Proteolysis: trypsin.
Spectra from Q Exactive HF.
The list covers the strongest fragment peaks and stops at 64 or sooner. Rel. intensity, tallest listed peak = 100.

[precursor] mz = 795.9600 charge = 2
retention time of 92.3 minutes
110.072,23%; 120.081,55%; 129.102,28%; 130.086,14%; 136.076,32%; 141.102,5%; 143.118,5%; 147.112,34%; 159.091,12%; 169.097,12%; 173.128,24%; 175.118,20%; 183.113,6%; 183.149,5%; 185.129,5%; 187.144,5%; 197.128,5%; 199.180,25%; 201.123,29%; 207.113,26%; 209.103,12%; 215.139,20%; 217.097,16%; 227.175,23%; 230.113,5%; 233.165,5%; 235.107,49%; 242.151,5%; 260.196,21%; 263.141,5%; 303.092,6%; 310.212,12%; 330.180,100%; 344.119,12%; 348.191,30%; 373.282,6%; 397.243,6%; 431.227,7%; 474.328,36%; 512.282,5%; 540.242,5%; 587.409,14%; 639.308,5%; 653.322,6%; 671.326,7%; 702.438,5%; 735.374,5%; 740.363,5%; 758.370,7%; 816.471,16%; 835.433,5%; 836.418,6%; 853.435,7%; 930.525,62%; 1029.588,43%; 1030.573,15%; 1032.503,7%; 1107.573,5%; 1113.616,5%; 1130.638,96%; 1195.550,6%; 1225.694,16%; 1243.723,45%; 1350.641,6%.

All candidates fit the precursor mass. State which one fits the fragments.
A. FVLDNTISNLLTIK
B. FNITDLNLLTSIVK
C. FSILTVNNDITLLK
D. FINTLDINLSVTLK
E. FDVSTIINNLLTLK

FSILTVNNDITLLK, listed as C.

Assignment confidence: 0.99
Annotation:
- y(1), 147.112
- y(2), 260.196
- y(3), 373.282
- y(4), 474.328
- y(5), 587.409
- y(6), 702.438
- y(7), 816.471
- y(8), 930.525
- y(9), 1029.588
- y(10), 1130.638
- y(11), 1243.723
- b(2), 235.107
- b(3), 348.191
- y(1)-H2O, 129.102
- y(1)-NH3, 130.086
- y(10)-NH3, 1113.616
- b(2)-H2O, 217.097
- b(3)-H2O, 330.180
- a(2), 207.113
- internal SI-CO, 173.128
- internal SI-H2O, 183.113
- internal LT-CO, 187.144
- internal LT-H2O, 197.128
- internal IL-CO, 199.180
- internal SI, 201.123
- internal LT, 215.139
- internal IL, 227.175
- internal NND, 344.119
- immonium F, 120.081